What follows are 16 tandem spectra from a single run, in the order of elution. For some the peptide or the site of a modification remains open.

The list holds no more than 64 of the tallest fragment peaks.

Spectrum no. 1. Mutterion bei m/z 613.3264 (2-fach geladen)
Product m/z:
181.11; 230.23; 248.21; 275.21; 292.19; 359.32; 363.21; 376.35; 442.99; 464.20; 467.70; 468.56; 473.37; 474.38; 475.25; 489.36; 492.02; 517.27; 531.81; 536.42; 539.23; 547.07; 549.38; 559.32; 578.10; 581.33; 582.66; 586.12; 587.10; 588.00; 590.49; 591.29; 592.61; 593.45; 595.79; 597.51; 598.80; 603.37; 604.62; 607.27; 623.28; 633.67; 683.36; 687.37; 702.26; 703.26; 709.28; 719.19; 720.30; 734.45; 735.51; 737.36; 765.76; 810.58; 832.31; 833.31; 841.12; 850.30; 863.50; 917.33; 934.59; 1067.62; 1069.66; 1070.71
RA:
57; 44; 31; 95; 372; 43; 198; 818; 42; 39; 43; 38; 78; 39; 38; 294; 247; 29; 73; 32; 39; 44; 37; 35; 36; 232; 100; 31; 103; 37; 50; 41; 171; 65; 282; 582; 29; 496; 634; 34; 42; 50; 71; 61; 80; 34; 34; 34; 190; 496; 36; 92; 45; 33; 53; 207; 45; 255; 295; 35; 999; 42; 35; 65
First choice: YQAEMNLK(+229.16) (prob. 99%)
Modified residues: a TMT 6/10/11-plex tag on K8; Formula: C51[13C]4H89N12[15N]O16S; Error: +0.6 ppm; Backbone bonds with an ion: 7 of 7; Precursor neutral mass: 1224.638 Da
Peak assignments: 376.35 = y1; 489.36 = y2; 603.37 = y3; 734.45 = y4; 863.50 = y5; 934.59 = y6; 531.81 = y7^2; 292.19 = b2; 363.21 = b3; 623.28 = b5; 737.36 = b6; 850.30 = b7; 275.21 = b2-NH3; 720.30 = b6-NH3; 832.31 = b7-H2O; 833.31 = b7-NH3; 464.20 = a4; 709.28 = a6; 604.62 = precursor-H2O^2; 735.51 = y4 M+1

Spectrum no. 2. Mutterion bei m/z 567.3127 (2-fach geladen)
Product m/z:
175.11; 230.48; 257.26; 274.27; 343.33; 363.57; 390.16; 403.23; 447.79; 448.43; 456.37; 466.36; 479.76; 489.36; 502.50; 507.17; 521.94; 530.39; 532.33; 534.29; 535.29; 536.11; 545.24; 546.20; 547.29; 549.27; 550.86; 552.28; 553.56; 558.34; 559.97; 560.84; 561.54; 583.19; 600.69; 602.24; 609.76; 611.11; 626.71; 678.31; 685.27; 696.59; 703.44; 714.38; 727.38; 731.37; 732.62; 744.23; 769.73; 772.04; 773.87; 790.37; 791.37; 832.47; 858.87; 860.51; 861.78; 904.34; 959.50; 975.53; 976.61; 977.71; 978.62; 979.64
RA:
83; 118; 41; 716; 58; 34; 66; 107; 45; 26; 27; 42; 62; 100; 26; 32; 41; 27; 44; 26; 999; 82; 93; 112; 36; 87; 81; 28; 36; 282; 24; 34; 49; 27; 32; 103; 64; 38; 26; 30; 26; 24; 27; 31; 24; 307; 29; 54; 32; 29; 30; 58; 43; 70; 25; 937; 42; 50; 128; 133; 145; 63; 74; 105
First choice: (+229.16)-C(+57.02)VLEEVR (prob. 99%)
Modified residues: a TMT 6/10/11-plex tag on the N-terminus and carbamidomethylation on C1; Formula: C45[13C]4H85N12[15N]O15S; Error: -0.4 ppm; Backbone bonds with an ion: 6 of 6; Precursor neutral mass: 1132.611 Da
Peak assignments: 175.11 = y1; 274.27 = y2; 403.23 = y3; 532.33 = y4; 390.16 = b1; 489.36 = b2; 602.24 = b3; 731.37 = b4; 860.51 = b5; 959.50 = b6; 727.38 = y6-NH3; 703.44 = a4; 832.47 = a5; 558.34 = precursor-H2O^2

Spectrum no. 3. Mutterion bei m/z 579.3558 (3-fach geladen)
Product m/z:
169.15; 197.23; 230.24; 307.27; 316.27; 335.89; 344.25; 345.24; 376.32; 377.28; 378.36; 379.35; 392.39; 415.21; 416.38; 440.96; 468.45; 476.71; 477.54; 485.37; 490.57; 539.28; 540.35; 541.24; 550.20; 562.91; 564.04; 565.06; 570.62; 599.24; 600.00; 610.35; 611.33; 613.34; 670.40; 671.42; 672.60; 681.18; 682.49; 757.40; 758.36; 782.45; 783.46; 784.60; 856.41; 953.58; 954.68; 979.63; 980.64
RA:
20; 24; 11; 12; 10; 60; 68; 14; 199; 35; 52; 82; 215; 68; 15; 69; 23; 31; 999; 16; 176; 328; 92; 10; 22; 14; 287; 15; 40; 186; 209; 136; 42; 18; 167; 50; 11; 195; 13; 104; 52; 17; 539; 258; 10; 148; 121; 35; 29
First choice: (+229.16)-IAAQGIPVFAYK(+229.16) (prob. 99%)
Modified residues: a TMT 6/10/11-plex tag on the N-terminus and a TMT 6/10/11-plex tag on K12; Formula: C78[13C]8H136N16[15N]2O19; Error: +1.0 ppm; Backbone bonds with an ion: 8 of 11; Precursor neutral mass: 1735.046 Da
Peak assignments: 376.32 = y1; 539.28 = y2; 610.35 = y3; 757.40 = y4; 379.35 = y4^2; 953.58 = y6; 477.54 = y6^2; 613.34 = b4; 670.40 = b5; 783.46 = b6; 392.39 = b6^2; 440.96 = b7^2; 979.63 = b8; 490.57 = b8^2; 564.04 = b9^2; 599.24 = b10^2; 681.18 = b11^2; 377.28 = y1 M+1; 540.35 = y2 M+1; 611.33 = y3 M+1; 671.42 = b5 M+1; 758.36 = y4 M+1; 784.60 = b6 M+1

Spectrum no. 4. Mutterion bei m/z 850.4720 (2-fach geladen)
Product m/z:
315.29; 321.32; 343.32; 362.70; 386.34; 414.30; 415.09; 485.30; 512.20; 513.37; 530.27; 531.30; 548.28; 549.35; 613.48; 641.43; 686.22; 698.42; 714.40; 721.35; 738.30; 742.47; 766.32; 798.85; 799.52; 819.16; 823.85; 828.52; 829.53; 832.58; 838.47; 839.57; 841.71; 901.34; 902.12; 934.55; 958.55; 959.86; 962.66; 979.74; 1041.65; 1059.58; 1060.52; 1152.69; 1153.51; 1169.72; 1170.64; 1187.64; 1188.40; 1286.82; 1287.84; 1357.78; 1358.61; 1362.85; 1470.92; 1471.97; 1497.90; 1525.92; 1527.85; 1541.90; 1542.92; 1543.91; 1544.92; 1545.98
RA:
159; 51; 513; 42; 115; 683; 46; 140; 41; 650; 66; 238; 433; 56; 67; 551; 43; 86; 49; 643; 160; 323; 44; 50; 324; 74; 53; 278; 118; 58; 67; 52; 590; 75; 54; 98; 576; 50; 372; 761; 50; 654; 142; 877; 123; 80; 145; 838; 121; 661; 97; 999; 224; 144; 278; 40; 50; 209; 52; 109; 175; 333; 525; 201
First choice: (+229.16)-LAVQTGYW(+3.99)PLYR (prob. 90%)
Modified residues: a TMT 6/10/11-plex tag on the N-terminus and oxidation to kynurenine on W8; Formula: C78[13C]4H123N18[15N]O20; Error: -0.1 ppm; Backbone bonds with an ion: 10 of 11; Precursor neutral mass: 1698.929 Da
Peak assignments: 548.28 = y4; 738.30 = y5; 958.55 = y7; 1059.58 = y8; 1187.64 = y9; 1286.82 = y10; 1357.78 = y11; 343.32 = b1; 414.30 = b2; 513.37 = b3; 641.43 = b4; 742.47 = b5; 799.52 = b6; 962.66 = b7; 1152.69 = b8; 1362.85 = b10; 1525.92 = b11; 321.32 = y2-NH3; 531.30 = y4-NH3; 1041.65 = y8-H2O; 1169.72 = y9-H2O; 1170.64 = y9-NH3; 315.29 = a1; 386.34 = a2; 485.30 = a3; 613.48 = a4; 714.40 = a5; 1497.90 = a11; 841.71 = precursor-H2O^2; 549.35 = y4 M+1; 1060.52 = y8 M+1; 1153.51 = b8 M+1; 1287.84 = y10 M+1; 1358.61 = y11 M+1

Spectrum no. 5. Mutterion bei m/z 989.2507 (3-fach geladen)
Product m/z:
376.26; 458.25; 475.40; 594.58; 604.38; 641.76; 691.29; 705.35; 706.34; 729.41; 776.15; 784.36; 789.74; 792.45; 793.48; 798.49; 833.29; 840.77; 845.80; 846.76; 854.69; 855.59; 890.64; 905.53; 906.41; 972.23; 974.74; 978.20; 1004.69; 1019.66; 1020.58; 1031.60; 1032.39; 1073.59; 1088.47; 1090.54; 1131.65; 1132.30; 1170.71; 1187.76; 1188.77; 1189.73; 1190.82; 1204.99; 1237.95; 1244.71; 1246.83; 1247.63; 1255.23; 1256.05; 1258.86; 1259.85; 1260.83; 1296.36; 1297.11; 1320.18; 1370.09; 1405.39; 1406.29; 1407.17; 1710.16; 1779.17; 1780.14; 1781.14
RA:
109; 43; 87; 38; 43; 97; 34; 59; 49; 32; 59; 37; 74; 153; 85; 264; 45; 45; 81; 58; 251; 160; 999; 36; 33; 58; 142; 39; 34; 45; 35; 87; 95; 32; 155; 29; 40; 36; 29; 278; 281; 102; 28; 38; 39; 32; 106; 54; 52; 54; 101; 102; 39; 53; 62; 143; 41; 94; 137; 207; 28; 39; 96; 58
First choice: (+229.16)-VETGILRPGQ(+0.98)VITIAPANLSTEVK(+229.16) (prob. 90%)
Modified residues: a TMT 6/10/11-plex tag on the N-terminus, deamidation on Q10 and a TMT 6/10/11-plex tag on K24; Formula: C127[13C]8H231N31[15N]2O40; Error: +1.3 ppm; Backbone bonds with an ion: 13 of 23; Precursor neutral mass: 2964.730 Da
Peak assignments: 376.26 = y1; 475.40 = y2; 604.38 = y3; 705.35 = y4; 792.45 = y5; 905.53 = y6; 1019.66 = y7; 1090.54 = y8; 1187.76 = y9; 594.58 = y9^2; 1258.86 = y10; 458.25 = b2; 729.41 = b5; 641.76 = b10^2; 854.69 = b14^2; 1779.17 = b15; 1073.59 = y8-NH3; 1170.71 = y9-NH3; 845.80 = b14-H2O^2; 1020.58 = y7 M+1

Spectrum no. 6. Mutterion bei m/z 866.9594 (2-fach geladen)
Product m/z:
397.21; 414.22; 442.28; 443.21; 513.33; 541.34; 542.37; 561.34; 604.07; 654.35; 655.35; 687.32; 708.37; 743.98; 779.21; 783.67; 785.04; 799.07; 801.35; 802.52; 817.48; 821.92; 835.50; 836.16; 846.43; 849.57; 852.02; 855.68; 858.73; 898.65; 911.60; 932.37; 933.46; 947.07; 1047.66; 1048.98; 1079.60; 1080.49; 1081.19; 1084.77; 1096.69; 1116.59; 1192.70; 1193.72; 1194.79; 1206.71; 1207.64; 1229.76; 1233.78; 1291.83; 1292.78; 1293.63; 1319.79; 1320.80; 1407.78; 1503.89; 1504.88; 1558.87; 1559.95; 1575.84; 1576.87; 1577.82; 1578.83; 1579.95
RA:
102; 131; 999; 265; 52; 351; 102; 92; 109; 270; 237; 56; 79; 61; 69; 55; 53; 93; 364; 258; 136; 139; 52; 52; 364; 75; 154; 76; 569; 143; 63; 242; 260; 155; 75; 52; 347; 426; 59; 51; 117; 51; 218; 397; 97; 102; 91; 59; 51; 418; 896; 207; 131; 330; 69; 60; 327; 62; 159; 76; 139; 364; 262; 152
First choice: (+229.16)-PDVIFMNC(+57.02)LPAAR (prob. 99%)
Modified residues: a TMT 6/10/11-plex tag on the N-terminus and carbamidomethylation on C8; Formula: C74[13C]4H126N19[15N]O20S2; Error: +2.3 ppm; Backbone bonds with an ion: 8 of 12; Precursor neutral mass: 1731.904 Da
Peak assignments: 687.32 = y6; 801.35 = y7; 1079.60 = y9; 1192.70 = y10; 1291.83 = y11; 442.28 = b2; 541.34 = b3; 654.35 = b4; 1206.71 = b8; 1319.79 = b9; 1558.87 = b12; 397.21 = y4-NH3; 513.33 = a3; 414.22 = y4 or a2; 932.37 = y8 or b6; 443.21 = b2 M+1; 542.37 = b3 M+1; 1207.64 = b8 M+1

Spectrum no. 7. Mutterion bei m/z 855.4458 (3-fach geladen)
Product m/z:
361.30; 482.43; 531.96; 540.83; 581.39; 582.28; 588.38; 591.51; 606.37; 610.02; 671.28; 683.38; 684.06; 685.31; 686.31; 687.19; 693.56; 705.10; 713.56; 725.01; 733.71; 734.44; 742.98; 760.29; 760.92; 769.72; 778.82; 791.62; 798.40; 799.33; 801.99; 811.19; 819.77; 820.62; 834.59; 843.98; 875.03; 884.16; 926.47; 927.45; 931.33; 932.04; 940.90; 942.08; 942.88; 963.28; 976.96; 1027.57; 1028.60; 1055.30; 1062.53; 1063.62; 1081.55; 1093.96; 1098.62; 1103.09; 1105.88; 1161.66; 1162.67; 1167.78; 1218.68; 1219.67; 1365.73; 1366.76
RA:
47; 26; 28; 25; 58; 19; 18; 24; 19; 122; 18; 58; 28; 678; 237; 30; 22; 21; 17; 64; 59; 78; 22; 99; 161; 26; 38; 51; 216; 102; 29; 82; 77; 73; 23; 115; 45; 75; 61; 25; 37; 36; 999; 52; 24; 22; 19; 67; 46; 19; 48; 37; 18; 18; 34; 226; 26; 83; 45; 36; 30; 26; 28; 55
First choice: (+229.16)-Q(+0.98)SPQYEVVGFTATQIPNIEGR (prob. 60%) / (+229.16)-QSPQ(+0.98)YEVVGFTATQIPNIEGR (prob. 35%)
Precursor neutral mass: 2563.316 Da
Peak assignments for the leading candidate: 361.30 = y3; 588.38 = y5; 685.31 = y6; 798.40 = y7; 926.47 = y8; 1027.57 = y9; 1098.62 = y10; 671.28 = b4; 1062.53 = b7; 1161.66 = b8; 1218.68 = b9; 610.02 = b9^2; 1365.73 = b10; 683.38 = b10^2; 940.90 = b15^2; 760.29 = b12-H2O^2; 811.19 = b13-H2O^2; 686.31 = y6 M+1; 799.33 = y7 M+1; 927.45 = y8 M+1; 1028.60 = y9 M+1; 1063.62 = b7 M+1; 1162.67 = b8 M+1; 1219.67 = b9 M+1

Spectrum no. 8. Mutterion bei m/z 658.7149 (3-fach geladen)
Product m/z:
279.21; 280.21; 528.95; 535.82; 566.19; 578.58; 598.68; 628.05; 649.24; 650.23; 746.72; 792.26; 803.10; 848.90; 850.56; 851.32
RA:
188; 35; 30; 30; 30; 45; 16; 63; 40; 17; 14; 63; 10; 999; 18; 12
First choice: (+229.16)-GK(+229.16)PPFAVVAPC(+57.02)LPY (prob. 90%)
Modified residues: a TMT 6/10/11-plex tag on the N-terminus, a TMT 6/10/11-plex tag on K2 and carbamidomethylation on C11; Formula: C89[13C]8H150N18[15N]2O21S; Error: +0.7 ppm; Backbone bonds with an ion: 6 of 13; Precursor neutral mass: 1973.123 Da
Peak assignments: 279.21 = y2; 649.24 = y5; 528.95 = b6^2; 578.58 = b7^2; 628.05 = b8^2; 792.26 = b11^2; 848.90 = b12^2; 650.23 = y5 M+1

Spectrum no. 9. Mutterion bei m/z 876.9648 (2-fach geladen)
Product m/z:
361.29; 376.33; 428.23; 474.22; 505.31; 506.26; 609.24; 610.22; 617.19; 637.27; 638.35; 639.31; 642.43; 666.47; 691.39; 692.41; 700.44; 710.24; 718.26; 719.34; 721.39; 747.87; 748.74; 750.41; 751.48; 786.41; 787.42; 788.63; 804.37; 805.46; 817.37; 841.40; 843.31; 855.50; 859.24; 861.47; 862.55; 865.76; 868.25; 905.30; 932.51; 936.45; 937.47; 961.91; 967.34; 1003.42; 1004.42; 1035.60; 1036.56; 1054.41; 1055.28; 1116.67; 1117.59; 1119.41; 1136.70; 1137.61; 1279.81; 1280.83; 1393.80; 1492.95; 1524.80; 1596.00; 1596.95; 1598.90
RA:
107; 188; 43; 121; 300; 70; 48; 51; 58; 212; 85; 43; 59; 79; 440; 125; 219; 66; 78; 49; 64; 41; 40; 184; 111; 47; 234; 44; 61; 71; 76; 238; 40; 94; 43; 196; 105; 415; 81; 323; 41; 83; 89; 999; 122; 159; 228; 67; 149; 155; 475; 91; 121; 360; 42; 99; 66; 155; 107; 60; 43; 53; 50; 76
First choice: (+229.16)-MLYIWVTPEESR (prob. 90%)
Modified residues: a TMT 6/10/11-plex tag on the N-terminus; Formula: C78[13C]4H126N17[15N]O22S; Error: +1.8 ppm; Backbone bonds with an ion: 7 of 11; Precursor neutral mass: 1751.915 Da
Peak assignments: 617.19 = y5; 718.26 = y6; 817.37 = y7; 1003.42 = y8; 1116.67 = y9; 361.29 = b1; 474.22 = b2; 637.27 = b3; 750.41 = b4; 936.45 = b5; 1035.60 = b6; 1136.70 = b7; 609.24 = a3; 638.35 = b3 M+1; 751.48 = b4 M+1

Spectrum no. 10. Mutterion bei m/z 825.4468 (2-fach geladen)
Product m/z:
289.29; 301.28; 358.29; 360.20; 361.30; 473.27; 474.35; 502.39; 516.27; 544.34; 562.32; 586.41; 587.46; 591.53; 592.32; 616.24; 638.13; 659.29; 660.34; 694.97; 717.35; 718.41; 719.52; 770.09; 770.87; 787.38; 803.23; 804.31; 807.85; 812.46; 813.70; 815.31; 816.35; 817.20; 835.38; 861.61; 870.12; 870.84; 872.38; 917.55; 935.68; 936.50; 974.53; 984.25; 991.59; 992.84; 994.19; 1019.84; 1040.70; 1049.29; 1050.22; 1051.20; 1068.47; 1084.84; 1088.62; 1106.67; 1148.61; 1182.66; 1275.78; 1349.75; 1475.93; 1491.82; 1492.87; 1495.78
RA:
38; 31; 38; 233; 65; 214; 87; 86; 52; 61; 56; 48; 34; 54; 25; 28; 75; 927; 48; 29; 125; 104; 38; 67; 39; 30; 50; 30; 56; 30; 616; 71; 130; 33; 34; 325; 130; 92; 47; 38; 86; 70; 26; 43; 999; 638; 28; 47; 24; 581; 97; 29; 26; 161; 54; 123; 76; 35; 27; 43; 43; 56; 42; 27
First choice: (+229.16)-AGWN(+0.98)GVGFETLLR (prob. 99%)
Modified residues: a TMT 6/10/11-plex tag on the N-terminus and deamidation on N4; Formula: C73[13C]4H117N18[15N]O21; Error: +0.9 ppm; Backbone bonds with an ion: 7 of 12; Precursor neutral mass: 1648.879 Da
Peak assignments: 502.39 = y4; 991.59 = y9; 1106.67 = y10; 1349.75 = y12; 301.28 = b1; 358.29 = b2; 544.34 = b3; 659.29 = b4; 872.38 = b7; 1148.61 = b9; 1475.93 = b12; 917.55 = y8-NH3; 974.53 = y9-NH3; 1088.62 = y10-H2O; 516.27 = a3; 816.35 = precursor-H2O^2; 660.34 = b4 M+1

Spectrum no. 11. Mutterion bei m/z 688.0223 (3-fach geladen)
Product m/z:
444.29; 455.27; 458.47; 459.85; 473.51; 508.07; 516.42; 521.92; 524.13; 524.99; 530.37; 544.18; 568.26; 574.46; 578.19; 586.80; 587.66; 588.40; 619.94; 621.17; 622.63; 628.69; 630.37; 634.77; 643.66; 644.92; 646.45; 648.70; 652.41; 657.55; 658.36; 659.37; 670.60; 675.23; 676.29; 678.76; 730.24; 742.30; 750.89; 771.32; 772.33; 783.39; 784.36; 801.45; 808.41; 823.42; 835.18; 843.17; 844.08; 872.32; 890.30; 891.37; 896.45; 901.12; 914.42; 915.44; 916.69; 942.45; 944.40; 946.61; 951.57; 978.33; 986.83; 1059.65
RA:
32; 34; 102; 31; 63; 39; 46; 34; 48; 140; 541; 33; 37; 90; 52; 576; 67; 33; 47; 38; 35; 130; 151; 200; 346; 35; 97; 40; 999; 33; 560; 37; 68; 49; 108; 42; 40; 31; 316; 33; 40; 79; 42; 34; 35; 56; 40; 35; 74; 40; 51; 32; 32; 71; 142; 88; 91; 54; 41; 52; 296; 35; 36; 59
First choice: (+229.16)-DVTGTENLISQLDANTAA (prob. 90%)
Modified residues: a TMT 6/10/11-plex tag on the N-terminus; Formula: C83[13C]4H145N22[15N]O34; Error: +1.1 ppm; Backbone bonds with an ion: 7 of 17; Precursor neutral mass: 2061.045 Da
Peak assignments: 890.30 = y9; 444.29 = b2; 946.61 = b7; 1059.65 = b8; 530.37 = b8^2; 586.80 = b9^2; 630.37 = b10^2; 750.89 = b12^2; 951.57 = b16^2; 891.37 = y9 M+1

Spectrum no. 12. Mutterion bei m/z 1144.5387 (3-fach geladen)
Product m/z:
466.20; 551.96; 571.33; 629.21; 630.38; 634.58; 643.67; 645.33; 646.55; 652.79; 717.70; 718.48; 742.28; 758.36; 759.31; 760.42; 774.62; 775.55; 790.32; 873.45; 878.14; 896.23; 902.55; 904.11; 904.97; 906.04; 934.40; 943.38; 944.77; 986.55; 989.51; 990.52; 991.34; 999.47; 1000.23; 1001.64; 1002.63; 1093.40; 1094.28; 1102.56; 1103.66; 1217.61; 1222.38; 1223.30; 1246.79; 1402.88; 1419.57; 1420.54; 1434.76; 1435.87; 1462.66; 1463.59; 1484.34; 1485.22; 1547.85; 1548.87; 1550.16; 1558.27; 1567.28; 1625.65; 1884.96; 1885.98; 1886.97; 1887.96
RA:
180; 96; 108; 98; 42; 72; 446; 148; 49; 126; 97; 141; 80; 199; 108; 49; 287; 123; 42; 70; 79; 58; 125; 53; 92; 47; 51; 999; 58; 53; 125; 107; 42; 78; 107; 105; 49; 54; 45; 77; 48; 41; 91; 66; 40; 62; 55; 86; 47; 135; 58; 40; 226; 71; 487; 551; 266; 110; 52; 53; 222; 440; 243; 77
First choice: (+229.16)-SQTVIDQTGSGMIPYYDEDLSC(+57.02)LYFGSR (prob. 99%)
Modified residues: a TMT 6/10/11-plex tag on the N-terminus and carbamidomethylation on C22; Formula: C147[13C]4H228N35[15N]O51S2; Error: +1.2 ppm; Backbone bonds with an ion: 14 of 27; Precursor neutral mass: 3430.594 Da
Peak assignments: 466.20 = y4; 629.21 = y5; 742.28 = y6; 902.55 = y7; 989.51 = y8; 1217.61 = y10; 1884.96 = y15; 943.38 = y15^2; 999.47 = y16^2; 1093.40 = y18^2; 1558.27 = y27^2; 645.33 = b4; 758.36 = b5; 873.45 = b6; 1001.64 = b7; 1246.79 = b10; 1434.76 = b12; 1547.85 = b13; 774.62 = b13^2; 1222.38 = b20^2; 551.96 = y9^2 or b8^2; 630.38 = y5 M+1; 759.31 = b5 M+1; 1002.63 = b7 M+1

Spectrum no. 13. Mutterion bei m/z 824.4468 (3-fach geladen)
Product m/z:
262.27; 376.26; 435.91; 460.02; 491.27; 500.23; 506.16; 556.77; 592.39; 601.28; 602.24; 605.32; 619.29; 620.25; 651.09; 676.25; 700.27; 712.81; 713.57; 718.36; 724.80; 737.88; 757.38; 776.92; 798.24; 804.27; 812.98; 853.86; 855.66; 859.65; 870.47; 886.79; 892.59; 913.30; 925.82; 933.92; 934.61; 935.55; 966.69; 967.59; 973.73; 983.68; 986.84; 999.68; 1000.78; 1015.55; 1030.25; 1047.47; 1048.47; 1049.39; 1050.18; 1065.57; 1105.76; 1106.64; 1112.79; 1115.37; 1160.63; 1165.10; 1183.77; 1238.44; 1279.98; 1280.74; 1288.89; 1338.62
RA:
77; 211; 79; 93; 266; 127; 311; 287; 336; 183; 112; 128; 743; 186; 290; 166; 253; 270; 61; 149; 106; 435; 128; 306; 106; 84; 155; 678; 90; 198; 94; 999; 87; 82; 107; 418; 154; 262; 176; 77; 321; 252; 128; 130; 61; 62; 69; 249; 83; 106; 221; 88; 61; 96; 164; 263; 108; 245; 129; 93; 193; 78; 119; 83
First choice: (+229.16)-SLVEVLELAQLN(+0.98)QQAVDESR (prob. 70%) / (+229.16)-SLVEVLELAQLNQ(+0.98)QAVDESR (prob. 15%) / anything else (prob. 15%)
Precursor neutral mass: 2470.319 Da
Peak assignments for the leading candidate: 262.27 = y2; 506.16 = y4; 605.32 = y5; 676.25 = y6; 804.27 = y7; 1047.47 = y9; 1160.63 = y10; 757.38 = b5; 870.47 = b6; 435.91 = b6^2; 999.68 = b7; 1112.79 = b8; 1183.77 = b9; 592.39 = b9^2; 712.81 = b11^2; 933.92 = b15^2; 983.68 = b16^2; 1105.76 = b18^2; 1030.25 = y9-NH3; 1000.78 = b7 M+1; 1048.47 = y9 M+1

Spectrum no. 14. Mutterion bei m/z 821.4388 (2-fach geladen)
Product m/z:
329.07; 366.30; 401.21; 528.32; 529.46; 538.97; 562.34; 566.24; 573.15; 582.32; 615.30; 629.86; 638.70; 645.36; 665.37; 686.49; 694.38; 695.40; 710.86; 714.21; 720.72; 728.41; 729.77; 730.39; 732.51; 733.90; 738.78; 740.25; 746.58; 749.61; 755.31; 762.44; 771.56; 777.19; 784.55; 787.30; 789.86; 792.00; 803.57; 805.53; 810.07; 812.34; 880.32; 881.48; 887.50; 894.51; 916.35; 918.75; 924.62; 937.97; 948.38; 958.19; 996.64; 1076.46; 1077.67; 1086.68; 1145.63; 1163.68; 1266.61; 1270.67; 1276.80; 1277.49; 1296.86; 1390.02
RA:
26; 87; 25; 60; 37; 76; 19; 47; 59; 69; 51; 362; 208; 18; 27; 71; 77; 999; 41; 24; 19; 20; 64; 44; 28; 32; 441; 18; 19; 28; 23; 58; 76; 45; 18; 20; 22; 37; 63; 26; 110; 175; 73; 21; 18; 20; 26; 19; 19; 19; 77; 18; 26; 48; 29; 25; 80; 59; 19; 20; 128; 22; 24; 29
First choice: (+229.16)-QGLSFGEGASLLSF (prob. 99%)
Modified residues: a TMT 6/10/11-plex tag on the N-terminus; Formula: C72[13C]4H117N16[15N]O23; Error: +1.1 ppm; Backbone bonds with an ion: 7 of 13; Precursor neutral mass: 1640.863 Da
Peak assignments: 366.30 = y3; 566.24 = y5; 694.38 = y7; 880.32 = y9; 528.32 = b3; 615.30 = b4; 762.44 = b5; 948.38 = b7; 1076.46 = b9; 1163.68 = b10; 1276.80 = b11; 805.53 = y8-H2O; 1266.61 = y13-H2O; 1145.63 = b10-H2O; 812.34 = precursor-H2O^2; 881.48 = y9 M+1

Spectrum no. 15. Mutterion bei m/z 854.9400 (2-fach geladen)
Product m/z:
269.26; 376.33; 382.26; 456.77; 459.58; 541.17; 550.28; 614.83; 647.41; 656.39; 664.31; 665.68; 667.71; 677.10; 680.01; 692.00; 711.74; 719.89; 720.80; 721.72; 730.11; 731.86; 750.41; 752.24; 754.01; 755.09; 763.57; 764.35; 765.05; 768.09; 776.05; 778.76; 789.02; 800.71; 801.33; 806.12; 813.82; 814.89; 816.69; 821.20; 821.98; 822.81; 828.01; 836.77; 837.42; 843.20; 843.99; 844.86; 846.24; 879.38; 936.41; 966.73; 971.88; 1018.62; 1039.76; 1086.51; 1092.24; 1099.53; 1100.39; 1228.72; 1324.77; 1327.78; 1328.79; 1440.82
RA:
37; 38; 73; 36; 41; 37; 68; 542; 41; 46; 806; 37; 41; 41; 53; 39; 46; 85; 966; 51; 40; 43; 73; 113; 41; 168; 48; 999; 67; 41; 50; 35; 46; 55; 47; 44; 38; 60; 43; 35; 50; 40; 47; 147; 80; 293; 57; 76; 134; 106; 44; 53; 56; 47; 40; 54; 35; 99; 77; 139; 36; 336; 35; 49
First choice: (+229.16)-LYMLEGYEVLSY (prob. 90%)
Modified residues: a TMT 6/10/11-plex tag on the N-terminus; Formula: C78[13C]4H122N13[15N]O23S; Error: +1.3 ppm; Backbone bonds with an ion: 7 of 11; Precursor neutral mass: 1707.865 Da
Peak assignments: 269.26 = y2; 382.26 = y3; 750.41 = b4; 879.38 = b5; 936.41 = b6; 1099.53 = b7; 1228.72 = b8; 1327.78 = b9; 1440.82 = b10; 846.24 = precursor-H2O^2; 1100.39 = b7 M+1; 1328.79 = b9 M+1

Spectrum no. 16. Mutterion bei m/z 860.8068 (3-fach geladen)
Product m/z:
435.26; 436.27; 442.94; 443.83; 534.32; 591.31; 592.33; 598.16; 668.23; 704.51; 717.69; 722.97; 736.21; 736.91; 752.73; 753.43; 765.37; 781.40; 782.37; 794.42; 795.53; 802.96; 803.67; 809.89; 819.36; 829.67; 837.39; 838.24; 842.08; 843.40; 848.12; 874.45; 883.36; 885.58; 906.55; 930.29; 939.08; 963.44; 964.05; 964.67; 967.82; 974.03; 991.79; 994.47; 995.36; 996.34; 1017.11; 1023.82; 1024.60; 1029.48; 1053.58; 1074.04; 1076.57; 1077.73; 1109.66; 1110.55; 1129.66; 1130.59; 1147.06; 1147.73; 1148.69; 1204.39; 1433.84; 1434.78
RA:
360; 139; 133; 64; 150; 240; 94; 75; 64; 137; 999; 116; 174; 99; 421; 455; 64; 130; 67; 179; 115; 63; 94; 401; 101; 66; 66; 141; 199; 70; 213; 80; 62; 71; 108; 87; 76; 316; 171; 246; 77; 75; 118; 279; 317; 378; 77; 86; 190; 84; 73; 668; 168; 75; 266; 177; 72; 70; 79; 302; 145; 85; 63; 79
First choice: (+229.16)-FYQINVDPNIALGSDLGVFLR (prob. 99%)
Modified residues: a TMT 6/10/11-plex tag on the N-terminus; Formula: C117[13C]4H187N28[15N]O33; Error: +1.4 ppm; Backbone bonds with an ion: 15 of 20; Precursor neutral mass: 2579.399 Da
Peak assignments: 435.26 = y3; 534.32 = y4; 591.31 = y5; 704.51 = y6; 819.36 = y7; 906.55 = y8; 963.44 = y9; 1076.57 = y10; 736.21 = y14^2; 794.42 = y15^2; 843.40 = y16^2; 668.23 = b3; 781.40 = b4; 994.47 = b6; 1109.66 = b7; 1433.84 = b10; 717.69 = b10^2; 752.73 = b11^2; 809.89 = b12^2; 838.24 = b13^2; 939.08 = b15^2; 995.36 = b16^2; 1074.04 = b18^2; 1147.06 = b19^2; 1129.66 = y11-H2O; 436.27 = y3 M+1; 592.33 = y5 M+1; 782.37 = b4 M+1; 1077.73 = y10 M+1; 1110.55 = b7 M+1

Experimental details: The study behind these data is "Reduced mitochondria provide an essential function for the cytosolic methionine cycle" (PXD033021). Sample source (organism): Paratrimastix pyriformis. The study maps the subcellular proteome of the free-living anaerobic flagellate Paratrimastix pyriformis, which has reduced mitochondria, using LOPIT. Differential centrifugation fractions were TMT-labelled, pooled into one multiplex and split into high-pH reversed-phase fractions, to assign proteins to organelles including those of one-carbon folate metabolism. The proteins underwent trypsin digestion. Fragmentation: CID; instrument: Orbitrap Fusion. Fragments were measured at unit resolution, so match them within 0.5 m/z.